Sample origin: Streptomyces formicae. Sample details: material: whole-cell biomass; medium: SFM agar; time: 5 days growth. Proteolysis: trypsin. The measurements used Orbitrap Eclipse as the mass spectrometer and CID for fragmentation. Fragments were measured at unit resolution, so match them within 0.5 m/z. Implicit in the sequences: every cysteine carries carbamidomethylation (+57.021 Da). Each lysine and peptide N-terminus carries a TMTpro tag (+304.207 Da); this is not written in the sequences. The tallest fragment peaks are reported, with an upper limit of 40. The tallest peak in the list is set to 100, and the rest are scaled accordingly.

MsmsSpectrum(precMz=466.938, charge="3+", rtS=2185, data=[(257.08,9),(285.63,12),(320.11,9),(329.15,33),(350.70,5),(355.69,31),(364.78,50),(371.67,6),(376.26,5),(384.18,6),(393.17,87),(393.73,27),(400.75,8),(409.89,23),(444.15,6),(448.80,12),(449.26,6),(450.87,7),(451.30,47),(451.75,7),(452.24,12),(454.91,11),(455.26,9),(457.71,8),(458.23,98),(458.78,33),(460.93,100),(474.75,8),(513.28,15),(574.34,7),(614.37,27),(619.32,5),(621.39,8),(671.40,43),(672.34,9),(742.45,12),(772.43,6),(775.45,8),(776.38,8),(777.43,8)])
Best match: AHGSAGYK
Estimated probability: 0.99
Chemical formula: C50[13C]14H101N13[15N]4O17 | Matched intensity: 61% | Bond coverage: 7 of 7 | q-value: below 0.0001 | Organism: Streptomyces formicae | Neutral mass: 1397.792 Da | Residues the ladder does not order: none
Peak annotations: 257.08 (b2^2) | 285.63 (b3^2) | 320.11 (b4-18^2) | 329.15 (b4^2) | 355.69 (b5-18^2) | 364.78 (b5^2) | 371.67 (y4^2) | 376.26 (b1) | 384.18 (b6-18^2) | 393.17 (b6^2) | 451.30 (y1) | 460.93 (p-18^3) | 474.75 (b7^2) | 513.28 (b2) | 614.37 (y2) | 671.40 (y3) | 672.34 (y3 isotope) | 742.45 (y4)